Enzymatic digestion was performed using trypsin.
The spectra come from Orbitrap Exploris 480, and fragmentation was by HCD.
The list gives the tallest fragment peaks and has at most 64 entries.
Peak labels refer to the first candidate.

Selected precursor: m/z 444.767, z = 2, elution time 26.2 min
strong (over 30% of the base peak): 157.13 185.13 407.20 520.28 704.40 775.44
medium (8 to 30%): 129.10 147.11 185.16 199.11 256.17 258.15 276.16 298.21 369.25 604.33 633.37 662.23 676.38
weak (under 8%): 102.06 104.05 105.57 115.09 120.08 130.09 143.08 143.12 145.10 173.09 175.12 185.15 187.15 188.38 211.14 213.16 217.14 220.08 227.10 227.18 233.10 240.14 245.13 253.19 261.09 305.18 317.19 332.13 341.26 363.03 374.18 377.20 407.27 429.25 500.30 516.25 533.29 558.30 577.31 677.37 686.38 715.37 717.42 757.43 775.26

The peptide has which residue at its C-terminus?
It is lysine (K).

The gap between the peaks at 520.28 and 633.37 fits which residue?
With a residue mass of 113.08, leucine or isoleucine (L/I) matches the gap of 113.09.

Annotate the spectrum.
y1 +K (147.11); y2 +E (276.16); y3 +M (407.20); y4 +L (520.28); y5 +L (633.37); y5 2+ (317.19); y6 +A (704.40); y7 +A (775.44); b2 +LA (185.13); b3 +A (256.17); b4 +L (369.25); y1-H2O (129.10); y1-NH3 (130.09); y2-H2O (258.15); y7-H2O (757.43); a2 (157.13); a4 (341.26); internal AA-CO (115.09); internal AA (143.08); internal LM-CO (217.14); internal LL (227.18); internal ME-CO (233.10); internal LM (245.13); internal ME (261.09); internal ALL (298.21); internal LME (374.18); internal ALLM (429.25); imm. E (102.06); imm. M (104.05)

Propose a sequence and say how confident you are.
1. LAALLMEK: almost certain

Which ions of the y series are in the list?
y1, y2, y3, y4, y5, y6 and y7.

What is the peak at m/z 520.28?
The ion at m/z 520.28 is y4, corresponding to the last 4 residues (LMEK), charge 1+.

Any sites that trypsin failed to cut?
No.